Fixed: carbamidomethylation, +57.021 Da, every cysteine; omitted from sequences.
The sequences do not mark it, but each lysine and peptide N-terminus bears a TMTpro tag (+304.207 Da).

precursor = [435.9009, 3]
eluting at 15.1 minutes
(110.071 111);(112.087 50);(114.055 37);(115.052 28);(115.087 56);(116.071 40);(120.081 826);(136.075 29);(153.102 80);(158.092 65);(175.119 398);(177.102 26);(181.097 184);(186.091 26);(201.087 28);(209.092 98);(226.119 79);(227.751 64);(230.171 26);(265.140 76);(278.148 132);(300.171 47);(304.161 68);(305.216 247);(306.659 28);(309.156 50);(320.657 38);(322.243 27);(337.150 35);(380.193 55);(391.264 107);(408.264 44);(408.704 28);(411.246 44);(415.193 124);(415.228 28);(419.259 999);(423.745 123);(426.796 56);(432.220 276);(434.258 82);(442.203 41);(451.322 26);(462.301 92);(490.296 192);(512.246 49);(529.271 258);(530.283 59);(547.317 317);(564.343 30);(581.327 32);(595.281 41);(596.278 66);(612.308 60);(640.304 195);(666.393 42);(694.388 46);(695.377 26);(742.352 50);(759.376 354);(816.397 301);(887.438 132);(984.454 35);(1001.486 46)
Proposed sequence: NAGFT(-h2o)PQER
Estimated confidence: 0.90
Runners-up: none found
Modified residues: dehydration on T5
Theoretical neutral mass: 1304.6798 Da
Error: +0.8 ppm
Matched intensity: 77%
Precursor neutral mass: 1304.681 Da
Explained peaks:
(110.071 111) unassigned;(112.087 50) R-NH3 immonium;(114.055 37) unassigned;(115.052 28) unassigned;(115.087 56) unassigned;(116.071 40) unassigned;(120.081 826) F immonium;(136.075 29) unassigned;(153.102 80) internal-T(-h2o)P-CO;(158.092 65) y1-NH3;(175.119 398) y1;(177.102 26) unassigned;(181.097 184) internal-T(-h2o)P;(186.091 26) unassigned;(201.087 28) unassigned;(209.092 98) unassigned;(226.119 79) internal-PQ;(227.751 64) unassigned;(230.171 26) unassigned;(265.140 76) y4^2;(278.148 132) unassigned;(300.171 47) unassigned;(304.161 68) y2;(305.216 247) cleaved tag;(306.659 28) y5^2;(309.156 50) internal-T(-h2o)PQ;(320.657 38) unassigned;(322.243 27) unassigned;(337.150 35) unassigned;(380.193 55) y6^2;(391.264 107) a1;(408.264 44) unassigned;(408.704 28) y7^2;(411.246 44) unassigned;(415.193 124) y3-NH3;(415.228 28) unassigned;(419.259 999) b1;(423.745 123) unassigned;(426.796 56) unassigned;(432.220 276) y3;(434.258 82) unassigned;(442.203 41) unassigned;(451.322 26) unassigned;(462.301 92) a2;(490.296 192) b2;(512.246 49) y4-NH3;(529.271 258) y4;(530.283 59) b3-NH3;(547.317 317) b3;(564.343 30) unassigned;(581.327 32) unassigned;(595.281 41) y5-NH3;(596.278 66) unassigned;(612.308 60) y5;(640.304 195) unassigned;(666.393 42) a4;(694.388 46) b4;(695.377 26) unassigned;(742.352 50) y6-NH3;(759.376 354) y6;(816.397 301) y7;(887.438 132) y8;(984.454 35) unassigned;(1001.486 46) unassigned

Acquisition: The specimen is from Homo sapiens. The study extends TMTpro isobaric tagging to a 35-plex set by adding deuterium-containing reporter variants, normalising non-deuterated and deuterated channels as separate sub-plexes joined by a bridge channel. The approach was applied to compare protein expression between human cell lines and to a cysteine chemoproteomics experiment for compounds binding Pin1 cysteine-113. The sample: material: cells. Peptides were produced with trypsin as the protease. Fragmentation = HCD.